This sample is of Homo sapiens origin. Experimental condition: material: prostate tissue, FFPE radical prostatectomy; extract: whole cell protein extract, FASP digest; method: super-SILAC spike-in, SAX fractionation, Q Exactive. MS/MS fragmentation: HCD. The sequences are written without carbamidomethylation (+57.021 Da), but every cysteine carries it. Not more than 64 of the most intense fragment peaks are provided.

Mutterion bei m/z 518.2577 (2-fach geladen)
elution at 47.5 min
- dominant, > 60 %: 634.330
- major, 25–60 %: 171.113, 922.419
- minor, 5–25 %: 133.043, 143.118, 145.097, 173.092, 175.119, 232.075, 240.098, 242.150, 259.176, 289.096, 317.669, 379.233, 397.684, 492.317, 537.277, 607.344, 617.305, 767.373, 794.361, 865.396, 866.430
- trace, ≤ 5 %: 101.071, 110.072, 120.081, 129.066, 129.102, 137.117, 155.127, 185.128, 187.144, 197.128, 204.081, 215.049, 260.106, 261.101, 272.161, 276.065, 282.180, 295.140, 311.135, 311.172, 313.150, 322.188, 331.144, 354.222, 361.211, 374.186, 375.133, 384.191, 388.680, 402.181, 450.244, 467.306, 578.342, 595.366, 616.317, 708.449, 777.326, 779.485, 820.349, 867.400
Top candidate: IGACPSQFR
Estimated confidence: near certain, 99%
Mods: only the fixed ones | Calculated mass: 1034.4967 Da | Precursor error: +4.0 ppm | Bonds covered: 8 of 8 | Neutral mass: 1034.501 Da
Annotation: 175.119 y1 | 322.188 y2 | 450.244 y3 | 537.277 y4 | 634.330 y5 | 317.669 y5++ | 794.361 y6 | 397.684 y6++ | 865.396 y7 | 922.419 y8 | 171.113 b2 | 242.150 b3 | 402.181 b4 | 616.317 y5-H2O | 617.305 y5-NH3 | 388.680 y6-H2O++ | 143.118 a2 | 374.186 a4 | 129.066 int(GA) | 204.081 int(AC-CO) | 232.075 int(AC) | 289.096 int(GAC) | 295.140 int(PSQ-H2O) | 313.150 int(PSQ) | 101.071 Imm-Q | 120.081 Imm-F | 133.043 Imm-C(cam)